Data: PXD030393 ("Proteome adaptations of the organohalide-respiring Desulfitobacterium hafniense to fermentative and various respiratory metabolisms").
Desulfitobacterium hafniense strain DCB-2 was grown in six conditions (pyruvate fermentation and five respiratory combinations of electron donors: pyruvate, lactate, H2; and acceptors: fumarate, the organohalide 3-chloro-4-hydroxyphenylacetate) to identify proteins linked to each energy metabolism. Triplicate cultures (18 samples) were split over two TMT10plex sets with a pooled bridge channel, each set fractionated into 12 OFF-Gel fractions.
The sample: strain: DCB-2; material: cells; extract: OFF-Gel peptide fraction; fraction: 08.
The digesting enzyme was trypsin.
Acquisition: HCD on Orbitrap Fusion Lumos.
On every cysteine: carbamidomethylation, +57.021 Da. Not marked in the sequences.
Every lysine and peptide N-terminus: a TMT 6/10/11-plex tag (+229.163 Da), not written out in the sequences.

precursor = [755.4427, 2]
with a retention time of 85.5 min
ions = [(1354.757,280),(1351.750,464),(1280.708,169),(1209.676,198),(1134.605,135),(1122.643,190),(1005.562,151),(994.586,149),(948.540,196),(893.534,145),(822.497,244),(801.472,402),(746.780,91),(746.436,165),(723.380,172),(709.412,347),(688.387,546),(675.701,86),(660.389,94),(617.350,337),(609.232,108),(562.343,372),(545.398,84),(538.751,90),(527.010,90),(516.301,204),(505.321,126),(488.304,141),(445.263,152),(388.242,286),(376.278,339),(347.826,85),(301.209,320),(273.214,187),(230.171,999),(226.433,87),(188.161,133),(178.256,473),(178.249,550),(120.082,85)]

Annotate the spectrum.
376.28 → y1
505.32 → y2
562.34 → y3
709.41 → y4
822.50 → y5
893.53 → y6
994.59 → y7
1122.64 → y9
1209.68 → y10
301.21 → b1
388.24 → b2
445.26 → b3
516.30 → b4
617.35 → b5
688.39 → b6
801.47 → b7
948.54 → b8
1005.56 → b9
1134.61 → b10
273.21 → a1
488.30 → a4
660.39 → a6
746.44 → precursor-18^2
120.08 → immonium F
230.17 → cleaved tag

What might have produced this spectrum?
ASGATALFGEK
How sure: 0.99

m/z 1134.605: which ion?
The ion b10 gives the peak at m/z 1134.605; it corresponds to the first 10 residues (ASGATALFGE), charge 1+.

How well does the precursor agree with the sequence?
Theory gives m/z 755.4375; the error is then +6.9 ppm.

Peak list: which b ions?
b1, b2, b3, b4, b5, b6, b7, b8, b9 and b10.